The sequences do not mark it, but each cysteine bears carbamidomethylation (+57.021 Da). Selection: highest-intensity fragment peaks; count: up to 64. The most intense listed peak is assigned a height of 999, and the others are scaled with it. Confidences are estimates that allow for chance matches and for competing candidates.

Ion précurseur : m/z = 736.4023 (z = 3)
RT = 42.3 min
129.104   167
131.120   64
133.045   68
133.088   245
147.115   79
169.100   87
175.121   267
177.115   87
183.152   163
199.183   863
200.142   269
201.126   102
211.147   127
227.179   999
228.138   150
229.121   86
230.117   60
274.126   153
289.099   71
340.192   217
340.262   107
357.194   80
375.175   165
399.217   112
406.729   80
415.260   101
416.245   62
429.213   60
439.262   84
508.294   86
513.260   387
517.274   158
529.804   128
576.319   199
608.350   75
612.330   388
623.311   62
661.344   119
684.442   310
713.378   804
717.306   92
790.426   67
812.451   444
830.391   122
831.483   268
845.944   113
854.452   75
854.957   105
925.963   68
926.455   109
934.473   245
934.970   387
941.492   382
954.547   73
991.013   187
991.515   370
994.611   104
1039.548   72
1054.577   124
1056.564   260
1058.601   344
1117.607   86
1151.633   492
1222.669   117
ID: LLLCQDNKAPLEVTVNSHR (99%)
Formula: C94H159N29O30S
Precursor error: +14.6 ppm
Organism: Carnobacterium divergens
Observed mass: 2206.185 Da
Stretches of unproven order: D6-K8, S17-H18
Ions assigned: y1 at 175.121 | y3 at 399.217 | y4 at 513.260 | y5 at 612.330 | y6 at 713.378 | y6 2+ at 357.194 | y7 at 812.451 | y7 2+ at 406.729 | y8 at 941.492 | y9 at 1054.577 | y10 at 1151.633 | y10 2+ at 576.319 | y11 at 1222.669 | y14 2+ at 790.426 | y15 2+ at 854.452 | y16 2+ at 934.473 | y17 2+ at 991.013 | b2 at 227.179 | b3 at 340.262 | b9 at 1056.564 | y15-NH3 2+ at 845.944 | y16-NH3 2+ at 925.963 | b9-NH3 at 1039.548 | a2 at 199.183 | internal AP at 169.100 | internal PL-CO at 183.152 | internal KA at 200.142 | internal VT at 201.126 | internal PL at 211.147 | internal EV at 229.121 | internal LC at 274.126 | internal CQ at 289.099 | internal PLE at 340.192 | internal DNKA at 429.213 | internal PLEV at 439.262 | Imm-C(cam) at 133.045 | y15 2+ isotope at 854.957 | y16 2+ isotope at 934.970 | y17 2+ isotope at 991.515

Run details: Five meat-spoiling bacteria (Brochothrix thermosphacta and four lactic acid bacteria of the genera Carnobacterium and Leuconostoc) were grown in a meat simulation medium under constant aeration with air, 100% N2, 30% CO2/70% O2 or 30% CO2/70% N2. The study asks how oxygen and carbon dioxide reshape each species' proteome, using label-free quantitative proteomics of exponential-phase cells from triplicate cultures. The peptides come from proteins digested with trypsin. Instrument: Q Exactive HF-X, HCD.